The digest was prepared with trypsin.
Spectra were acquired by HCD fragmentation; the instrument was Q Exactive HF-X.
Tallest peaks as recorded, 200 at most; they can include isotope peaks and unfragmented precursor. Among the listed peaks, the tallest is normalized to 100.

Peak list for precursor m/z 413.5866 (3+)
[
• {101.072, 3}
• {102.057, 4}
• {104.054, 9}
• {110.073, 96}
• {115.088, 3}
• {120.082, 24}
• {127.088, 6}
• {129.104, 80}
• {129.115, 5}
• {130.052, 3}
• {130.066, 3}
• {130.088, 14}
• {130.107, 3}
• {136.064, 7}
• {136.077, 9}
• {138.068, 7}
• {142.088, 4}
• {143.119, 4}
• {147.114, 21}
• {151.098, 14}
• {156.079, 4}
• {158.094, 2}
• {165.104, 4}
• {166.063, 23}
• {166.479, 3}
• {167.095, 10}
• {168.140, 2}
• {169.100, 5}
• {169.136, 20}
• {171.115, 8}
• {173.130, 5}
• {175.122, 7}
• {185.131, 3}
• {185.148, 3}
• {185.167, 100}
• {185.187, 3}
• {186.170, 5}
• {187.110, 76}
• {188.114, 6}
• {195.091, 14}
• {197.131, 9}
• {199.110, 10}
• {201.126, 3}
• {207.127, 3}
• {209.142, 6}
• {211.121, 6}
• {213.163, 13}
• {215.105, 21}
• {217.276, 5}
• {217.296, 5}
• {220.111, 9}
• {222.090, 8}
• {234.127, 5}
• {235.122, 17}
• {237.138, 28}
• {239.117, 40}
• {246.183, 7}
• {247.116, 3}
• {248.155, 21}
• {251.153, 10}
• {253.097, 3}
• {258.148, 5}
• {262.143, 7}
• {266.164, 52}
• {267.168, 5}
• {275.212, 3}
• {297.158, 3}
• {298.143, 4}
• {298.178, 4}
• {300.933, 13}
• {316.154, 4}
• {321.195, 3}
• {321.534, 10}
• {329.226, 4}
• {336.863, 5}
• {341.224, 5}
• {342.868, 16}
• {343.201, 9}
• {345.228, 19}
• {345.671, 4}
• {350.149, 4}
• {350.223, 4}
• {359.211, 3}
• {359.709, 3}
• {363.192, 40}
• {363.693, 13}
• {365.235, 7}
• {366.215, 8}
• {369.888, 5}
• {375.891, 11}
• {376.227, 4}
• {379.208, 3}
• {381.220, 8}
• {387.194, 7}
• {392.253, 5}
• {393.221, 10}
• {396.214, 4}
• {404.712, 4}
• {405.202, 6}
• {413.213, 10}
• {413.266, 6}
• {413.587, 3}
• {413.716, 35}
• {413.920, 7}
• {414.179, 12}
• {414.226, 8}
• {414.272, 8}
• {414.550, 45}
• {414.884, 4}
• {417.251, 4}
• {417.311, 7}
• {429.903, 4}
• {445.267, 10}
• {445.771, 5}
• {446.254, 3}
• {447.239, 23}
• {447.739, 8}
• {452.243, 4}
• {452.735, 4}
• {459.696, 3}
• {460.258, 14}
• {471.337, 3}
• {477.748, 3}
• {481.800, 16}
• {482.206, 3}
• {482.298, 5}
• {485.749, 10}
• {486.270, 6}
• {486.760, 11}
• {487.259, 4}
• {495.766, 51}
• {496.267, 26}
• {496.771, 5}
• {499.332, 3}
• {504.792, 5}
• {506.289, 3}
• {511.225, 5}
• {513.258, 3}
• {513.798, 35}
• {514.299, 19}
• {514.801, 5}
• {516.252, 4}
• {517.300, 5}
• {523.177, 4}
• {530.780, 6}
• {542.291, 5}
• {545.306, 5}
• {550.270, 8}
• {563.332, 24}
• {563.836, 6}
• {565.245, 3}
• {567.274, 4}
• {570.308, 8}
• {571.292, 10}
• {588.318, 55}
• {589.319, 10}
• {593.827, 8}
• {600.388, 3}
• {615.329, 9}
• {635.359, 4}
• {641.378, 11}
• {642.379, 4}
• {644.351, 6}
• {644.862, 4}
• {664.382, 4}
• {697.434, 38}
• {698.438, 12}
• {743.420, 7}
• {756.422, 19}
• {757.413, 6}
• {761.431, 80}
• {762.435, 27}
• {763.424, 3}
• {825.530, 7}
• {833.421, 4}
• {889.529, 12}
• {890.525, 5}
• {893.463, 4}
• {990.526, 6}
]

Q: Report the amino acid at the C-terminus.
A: Lysine (K)

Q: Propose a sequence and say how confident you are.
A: LVHKPTGIM[Oxidation]VK (confidence 99%)

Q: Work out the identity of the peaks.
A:
a2: 185.167
imm. H: 110.073
y7: 761.431
y1-18: 129.104
y7-64: 697.434
y9^2: 513.798
y7 iso1: 762.435
y5: 563.332
y1: 147.114
y9^2 iso1: 514.299
y9^3: 342.868
y9-64^2: 481.800
y1-17: 130.088
b2: 213.163
y7-64 iso1: 698.438
y8: 889.529
y10^3: 375.891
y3: 393.221
y8^2: 445.267
imm. M: 104.054
y9^3 iso1: 343.201
y7^2: 381.220
y7-18: 743.420
y8-64: 825.530
int VHK: 365.235
y2: 246.183
y8-64^2: 413.266
y8 iso1: 890.525
y9-64^2 iso1: 482.298
y9^2 iso2: 514.801
a2 iso1: 186.170
y8^2 iso1: 445.771
precursor-64^3: 392.253
y9-18^2: 504.792
y10^3 iso1: 376.227
b3: 350.223
y6: 664.382
int PTGIM[Oxidation]: 516.252
y5-64: 499.332
precursor^3: 413.587